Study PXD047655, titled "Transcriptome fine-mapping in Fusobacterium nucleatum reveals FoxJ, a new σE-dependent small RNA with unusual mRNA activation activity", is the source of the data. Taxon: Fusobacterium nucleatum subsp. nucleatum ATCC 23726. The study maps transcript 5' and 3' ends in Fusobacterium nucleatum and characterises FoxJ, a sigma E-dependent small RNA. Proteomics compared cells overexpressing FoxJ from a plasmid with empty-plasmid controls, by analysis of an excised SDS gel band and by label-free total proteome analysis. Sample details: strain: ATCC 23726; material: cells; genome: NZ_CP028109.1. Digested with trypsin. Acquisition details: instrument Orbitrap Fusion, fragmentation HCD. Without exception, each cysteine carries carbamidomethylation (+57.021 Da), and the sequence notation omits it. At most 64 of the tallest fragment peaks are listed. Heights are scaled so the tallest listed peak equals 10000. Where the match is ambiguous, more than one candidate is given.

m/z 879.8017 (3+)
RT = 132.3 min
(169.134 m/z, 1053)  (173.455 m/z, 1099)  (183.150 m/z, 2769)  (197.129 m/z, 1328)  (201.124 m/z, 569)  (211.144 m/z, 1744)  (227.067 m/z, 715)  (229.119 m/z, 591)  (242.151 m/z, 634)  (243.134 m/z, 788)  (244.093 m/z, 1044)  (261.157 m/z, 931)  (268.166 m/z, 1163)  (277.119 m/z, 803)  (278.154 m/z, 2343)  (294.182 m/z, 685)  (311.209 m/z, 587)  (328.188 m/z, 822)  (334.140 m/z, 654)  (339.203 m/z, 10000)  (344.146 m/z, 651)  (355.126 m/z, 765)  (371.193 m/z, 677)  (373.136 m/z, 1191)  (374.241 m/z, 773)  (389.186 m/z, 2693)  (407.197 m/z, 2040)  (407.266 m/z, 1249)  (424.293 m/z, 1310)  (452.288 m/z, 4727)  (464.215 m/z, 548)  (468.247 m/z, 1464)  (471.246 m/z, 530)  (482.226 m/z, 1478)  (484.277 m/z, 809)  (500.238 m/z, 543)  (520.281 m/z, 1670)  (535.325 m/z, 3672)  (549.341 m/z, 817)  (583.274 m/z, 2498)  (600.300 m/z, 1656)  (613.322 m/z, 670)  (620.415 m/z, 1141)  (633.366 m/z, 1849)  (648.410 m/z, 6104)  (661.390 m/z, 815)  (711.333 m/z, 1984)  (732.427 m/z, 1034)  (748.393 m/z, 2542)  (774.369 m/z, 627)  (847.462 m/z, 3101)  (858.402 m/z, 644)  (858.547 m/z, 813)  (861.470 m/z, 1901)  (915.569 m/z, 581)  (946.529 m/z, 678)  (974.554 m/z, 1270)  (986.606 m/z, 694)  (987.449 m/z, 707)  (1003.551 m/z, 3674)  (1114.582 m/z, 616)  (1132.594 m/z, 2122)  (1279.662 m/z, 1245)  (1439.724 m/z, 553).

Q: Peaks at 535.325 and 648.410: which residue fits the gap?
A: gap=113.085; residue=leucine or isoleucine (L/I); residue mass=113.084

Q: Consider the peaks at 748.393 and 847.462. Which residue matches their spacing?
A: The gap amounts to 99.069; the matching residue is valine (V) at residue mass 99.068.

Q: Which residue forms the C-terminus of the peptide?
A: K (lysine).

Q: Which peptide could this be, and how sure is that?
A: PVPIQIPIGAEDQFEGVVDLIEMK
Probability correct: 0.99

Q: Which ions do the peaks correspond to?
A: [(278.154, "y2"), (407.197, "y3"), (520.281, "y4"), (633.366, "y5"), (748.393, "y6"), (847.462, "y7"), (946.529, "y8"), (1003.551, "y9"), (1132.594, "y10"), (1279.662, "y11"), (197.129, "b2"), (294.182, "b3"), (407.266, "b4"), (535.325, "b5"), (648.410, "b6"), (858.547, "b8"), (915.569, "b9"), (986.606, "b10"), (389.186, "y3-H2O"), (1114.582, "y10-H2O"), (169.134, "a2"), (620.415, "a6"), (183.150, "int PI-CO"), (201.124, "int DL-CO"), (211.144, "int PI"), (229.119, "int DL"), (242.151, "int IQ"), (243.134, "int IE"), (244.093, "int DQ"), (268.166, "int PIG"), (277.119, "int FE"), (328.188, "int VDL"), (334.140, "int FEG"), (339.203, "int PIQ"), (355.126, "int EDQ-H2O"), (371.193, "int IGAE"), (373.136, "int EDQ"), (452.288, "int PIQI"), (468.247, "int PIGAE"), (471.246, "int DLIE"), (549.341, "int PIQIP"), (583.274, "int PIGAED")]

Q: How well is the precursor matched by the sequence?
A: The calculated m/z comes out at 879.7997, for an error of +2.3 ppm.

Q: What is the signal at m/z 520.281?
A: m/z 520.281, ion y4, the last 4 residues (IEMK), charge 1+.

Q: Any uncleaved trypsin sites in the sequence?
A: Zero.